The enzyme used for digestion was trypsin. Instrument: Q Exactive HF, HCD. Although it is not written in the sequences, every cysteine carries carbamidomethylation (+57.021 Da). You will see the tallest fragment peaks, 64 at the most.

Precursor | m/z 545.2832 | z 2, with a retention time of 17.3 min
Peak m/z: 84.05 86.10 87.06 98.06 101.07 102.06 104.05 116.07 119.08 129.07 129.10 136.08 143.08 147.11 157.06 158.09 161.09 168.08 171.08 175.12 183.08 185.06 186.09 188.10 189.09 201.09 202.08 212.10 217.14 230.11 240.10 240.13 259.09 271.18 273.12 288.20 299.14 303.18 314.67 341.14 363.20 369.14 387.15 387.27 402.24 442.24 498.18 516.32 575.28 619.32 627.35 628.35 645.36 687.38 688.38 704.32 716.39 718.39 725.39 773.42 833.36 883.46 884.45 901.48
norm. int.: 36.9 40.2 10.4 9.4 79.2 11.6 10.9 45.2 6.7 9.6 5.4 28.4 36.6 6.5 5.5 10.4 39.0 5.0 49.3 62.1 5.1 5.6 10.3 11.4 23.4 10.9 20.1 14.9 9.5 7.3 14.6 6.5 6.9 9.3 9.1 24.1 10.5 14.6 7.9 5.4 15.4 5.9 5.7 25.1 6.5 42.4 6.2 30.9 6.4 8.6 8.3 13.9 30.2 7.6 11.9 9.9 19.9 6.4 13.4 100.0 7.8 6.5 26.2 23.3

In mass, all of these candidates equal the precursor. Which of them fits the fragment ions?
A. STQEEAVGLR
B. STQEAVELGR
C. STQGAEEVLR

C, namely STQGAEEVLR. Matched b and y ions: 5 for A, 4 for B and 9 for C.

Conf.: very high, 99%
Interpreted peaks:
y1	175.12
y2	288.20
y3	387.27
y4	516.32
y5	645.36
y6	716.39
y7	773.42
y8	901.48
b2	189.09
y1-NH3	158.09
y2-NH3	271.18
y5-H2O	627.35
y8-H2O	883.46
y8-NH3	884.45
y8-H2O++	442.24
b2-H2O	171.08
b3-H2O	299.14
a2	161.09
int(GA)	129.07
int(AE-H2O)	183.08
int(QG)	186.09
int(AE)	201.09
int(TQ-H2O)	212.10
int(TQ)	230.11
int(EE)	259.09
int(GAEE)	387.15
imm E-H2O	84.05
imm L/I	86.10
imm Q	101.07
imm E	102.06